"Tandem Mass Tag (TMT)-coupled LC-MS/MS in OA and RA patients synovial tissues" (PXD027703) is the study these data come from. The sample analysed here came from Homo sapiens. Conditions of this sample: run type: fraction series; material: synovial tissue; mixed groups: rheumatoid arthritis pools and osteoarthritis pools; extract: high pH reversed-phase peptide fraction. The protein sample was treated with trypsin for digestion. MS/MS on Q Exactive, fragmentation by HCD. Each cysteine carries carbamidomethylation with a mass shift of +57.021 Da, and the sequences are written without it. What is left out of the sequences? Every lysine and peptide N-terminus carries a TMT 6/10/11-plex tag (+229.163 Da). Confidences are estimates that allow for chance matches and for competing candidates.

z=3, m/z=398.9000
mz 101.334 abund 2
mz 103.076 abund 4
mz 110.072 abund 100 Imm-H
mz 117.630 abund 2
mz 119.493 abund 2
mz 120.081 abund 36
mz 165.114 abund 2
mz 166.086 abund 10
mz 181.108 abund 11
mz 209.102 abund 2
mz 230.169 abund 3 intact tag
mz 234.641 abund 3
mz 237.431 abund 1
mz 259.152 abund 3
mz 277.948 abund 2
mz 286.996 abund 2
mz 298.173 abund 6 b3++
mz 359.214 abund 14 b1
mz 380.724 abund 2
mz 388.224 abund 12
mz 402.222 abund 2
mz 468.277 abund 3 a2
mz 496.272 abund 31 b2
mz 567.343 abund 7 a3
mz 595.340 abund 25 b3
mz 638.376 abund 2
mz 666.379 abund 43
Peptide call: EHVQSRPL
Estimated probability: 55%